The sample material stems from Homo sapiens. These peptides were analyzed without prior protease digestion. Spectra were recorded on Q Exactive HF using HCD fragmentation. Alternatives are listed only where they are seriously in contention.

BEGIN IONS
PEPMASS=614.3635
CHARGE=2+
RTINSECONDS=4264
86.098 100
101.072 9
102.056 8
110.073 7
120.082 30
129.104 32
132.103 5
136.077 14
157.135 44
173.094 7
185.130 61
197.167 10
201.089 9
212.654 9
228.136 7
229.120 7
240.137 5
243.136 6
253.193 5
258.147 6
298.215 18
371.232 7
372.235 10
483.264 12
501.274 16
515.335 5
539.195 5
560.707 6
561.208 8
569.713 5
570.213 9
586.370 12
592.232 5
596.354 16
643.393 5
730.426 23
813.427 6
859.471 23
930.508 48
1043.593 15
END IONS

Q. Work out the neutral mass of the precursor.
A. The m/z less the proton mass (1.00728), all multiplied by 2, is 1226.712 Da.

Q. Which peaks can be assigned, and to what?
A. imm(L/I) 86.098; imm(Q) 101.072; imm(E) 102.056; a2 157.135; AE-CO internal 173.094; b2 185.130; AE internal 201.089; y2-H2O 228.136; y2-NH3 229.120; b3 298.215; y4 515.335; y5 643.393; y6 730.426; y7 859.471; y8 930.508; y9 1043.593

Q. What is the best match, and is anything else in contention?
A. ALIAESQRLQV
Chance of being right: 0.99

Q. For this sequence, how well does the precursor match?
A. Theoretical m/z = 614.3564, thus error = +11.5 ppm.

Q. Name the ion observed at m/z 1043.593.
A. m/z 1043.593 is due to y9, that is, the last 9 residues (IAESQRLQV), charge 1+.

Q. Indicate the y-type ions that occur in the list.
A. y4, y5, y6, y7, y8 and y9.

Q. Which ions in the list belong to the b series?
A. b2 and b3.